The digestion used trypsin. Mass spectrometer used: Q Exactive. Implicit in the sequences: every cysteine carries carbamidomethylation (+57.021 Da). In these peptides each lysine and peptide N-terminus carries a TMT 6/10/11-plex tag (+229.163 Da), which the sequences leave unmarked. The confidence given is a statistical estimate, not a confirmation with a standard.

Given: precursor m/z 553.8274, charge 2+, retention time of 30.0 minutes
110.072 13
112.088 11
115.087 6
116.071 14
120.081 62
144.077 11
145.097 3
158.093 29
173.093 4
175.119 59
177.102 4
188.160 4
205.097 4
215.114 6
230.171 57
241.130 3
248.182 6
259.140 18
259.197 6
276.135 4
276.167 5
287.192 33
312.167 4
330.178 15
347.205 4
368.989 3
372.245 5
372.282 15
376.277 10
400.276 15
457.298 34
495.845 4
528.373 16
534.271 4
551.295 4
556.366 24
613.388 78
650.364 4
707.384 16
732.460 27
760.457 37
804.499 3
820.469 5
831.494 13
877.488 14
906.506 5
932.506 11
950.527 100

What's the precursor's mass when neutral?
(m/z − 1.00728) × 2 = 1105.640 Da.

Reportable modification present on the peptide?
None.

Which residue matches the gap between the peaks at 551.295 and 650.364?
Here the gap is 99.069, a match for valine (V) with its residue mass of 99.068.

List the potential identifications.
#1 GIGVGFATR: 99%

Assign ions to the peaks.
ion	m/z
y1	175.12
y2	276.17
y3	347.21
y5	551.30
y6	650.36
y7	707.38
y8	820.47
b1	287.19
b2	400.28
b3	457.30
b4	556.37
b5	613.39
b6	760.46
b7	831.49
y1-NH3	158.09
y2-NH3	259.14
y3-NH3	330.18
y5-NH3	534.27
a1	259.20
a2	372.28
a4	528.37
a6	732.46
int. AT-CO	145.10
int. AT	173.09
int. GF-CO	177.10
int. GF	205.10
int. GFA	276.14
Imm-R-NH3	112.09
Imm-F	120.08
cleaved tag	230.17